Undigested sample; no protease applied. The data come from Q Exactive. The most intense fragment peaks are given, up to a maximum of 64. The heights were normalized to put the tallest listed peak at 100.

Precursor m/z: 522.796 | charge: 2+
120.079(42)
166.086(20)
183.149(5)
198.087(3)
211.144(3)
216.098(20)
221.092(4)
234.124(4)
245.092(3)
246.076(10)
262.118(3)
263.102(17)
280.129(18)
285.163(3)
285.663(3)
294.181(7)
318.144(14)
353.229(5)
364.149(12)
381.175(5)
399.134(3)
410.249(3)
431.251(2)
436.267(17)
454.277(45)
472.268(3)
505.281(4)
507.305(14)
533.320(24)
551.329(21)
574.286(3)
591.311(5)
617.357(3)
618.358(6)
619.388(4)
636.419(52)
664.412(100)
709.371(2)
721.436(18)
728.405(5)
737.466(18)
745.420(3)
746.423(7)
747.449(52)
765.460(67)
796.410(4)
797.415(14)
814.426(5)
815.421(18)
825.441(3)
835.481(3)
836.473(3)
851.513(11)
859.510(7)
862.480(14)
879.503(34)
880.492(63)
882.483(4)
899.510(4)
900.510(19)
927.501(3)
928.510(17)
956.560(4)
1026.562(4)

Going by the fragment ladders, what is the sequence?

Precursor: m/z 522.796; charge: 2+; neutral mass: 1043.577 Da.

y series, read from the C-terminus, beginning at water plus a proton (19.018):
y1 166.086: +147.068 = F
y2 280.129: +114.043 = N
y3 381.175: +101.046 = T
y5 591.311: +210.136 = possibly L/I + P
From the last y ion up to MH+: 453.27 = residues not identified by this step

We read the b series from the N-terminus, starting from a proton (1.007):
b? 353.229: +352.222 = residues not identified by this step
b? 454.277: +101.048 = T
b? 551.329: +97.052 = P
b? 664.412: +113.083 = L/I
b? 765.460: +101.048 = T
b? 879.503: +114.043 = N
What is left from the last b ion to MH+ less water: 147.07 = F

So far the sequence reads [352.222]TPLTNF, with masses in place of the unread parts. I and L are not distinguished.

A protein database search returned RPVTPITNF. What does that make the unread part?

- RPV: calculated 352.222, observed 352.222
The whole peptide comes to 1043.576 Da, against 1043.577 measured.

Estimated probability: 99%
Explained peaks: 120.079 immonium F | 166.086 y_1 | 183.149 internal-PI-28 | 198.087 internal-TN-18 | 211.144 internal-PI | 216.098 internal-TN | 262.118 y_2-18 | 263.102 y_2-17 | 280.129 y_2 | 353.229 b_3 | 364.149 y_3-17 | 381.175 y_3 | 431.251 b_8-18^2 | 436.267 b_4-18 | 454.277 b_4 | 533.320 b_5-18 | 551.329 b_5 | 574.286 y_5-17 | 591.311 y_5 | 636.419 a_6 | 664.412 b_6 | 737.466 a_7 | 747.449 b_7-18 | 765.460 b_7 | 851.513 a_8 | 862.480 b_8-17 | 879.503 b_8